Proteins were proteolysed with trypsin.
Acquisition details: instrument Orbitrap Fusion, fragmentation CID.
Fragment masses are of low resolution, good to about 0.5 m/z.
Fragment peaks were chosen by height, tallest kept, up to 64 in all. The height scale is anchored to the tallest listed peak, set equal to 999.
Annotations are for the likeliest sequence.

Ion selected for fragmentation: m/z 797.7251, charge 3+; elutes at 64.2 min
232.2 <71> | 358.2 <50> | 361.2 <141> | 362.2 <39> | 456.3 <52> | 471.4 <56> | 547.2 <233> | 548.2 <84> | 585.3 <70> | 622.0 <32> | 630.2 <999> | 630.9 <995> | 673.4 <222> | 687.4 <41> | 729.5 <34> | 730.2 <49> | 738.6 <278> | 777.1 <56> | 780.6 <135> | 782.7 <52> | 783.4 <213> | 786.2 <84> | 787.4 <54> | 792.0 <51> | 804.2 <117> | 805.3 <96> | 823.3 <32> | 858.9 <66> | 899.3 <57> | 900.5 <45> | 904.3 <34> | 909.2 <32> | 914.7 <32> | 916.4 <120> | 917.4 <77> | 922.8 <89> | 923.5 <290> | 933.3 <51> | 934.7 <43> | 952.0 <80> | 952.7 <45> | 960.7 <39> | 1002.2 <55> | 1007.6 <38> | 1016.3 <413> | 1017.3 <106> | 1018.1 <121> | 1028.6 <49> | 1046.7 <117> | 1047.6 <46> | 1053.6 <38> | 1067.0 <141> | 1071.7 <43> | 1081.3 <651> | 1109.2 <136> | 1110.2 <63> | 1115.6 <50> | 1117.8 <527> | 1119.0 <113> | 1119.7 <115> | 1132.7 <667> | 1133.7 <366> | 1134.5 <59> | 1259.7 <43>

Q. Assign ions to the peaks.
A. 232.2 (y2 +GR), 361.2 (y3 +E), 547.2 (y5 +GE), 804.2 (y8 +GAE), 933.3 (y9 +E), 1046.7 (y10 +L), 1259.7 (y12 +GR), 630.2 (y12++), 738.6 (y14++ +TD), 358.2 (b2 +(+229.16)-GA), 471.4 (b3 +L), 585.3 (b4 +N), 787.4 (b6 +TT), 916.4 (b7 +E), 1132.7 (b9 +TD), 673.4 (b11++ +GR), 922.8 (b16++), 1016.3 (b18++ +GE), 1109.2 (b20++ +EG), 1115.6 (b9-NH3), 952.0 (b17++ or y18-H2O++), 362.2 (y3 isotope), 548.2 (y5 isotope), 917.4 (b7 isotope), 1047.6 (y10 isotope), 1133.7 (b9 isotope)

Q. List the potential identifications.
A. (+229.16)-GALNTTETDGRLEGAEGEEGR
Estimated confidence: secure

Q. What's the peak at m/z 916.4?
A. The peak at m/z 916.4 is b7: the first 7 residues (GALNTTE), charge 1+.

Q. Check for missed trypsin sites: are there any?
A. Yes, 1; the enzyme did not cut after R11.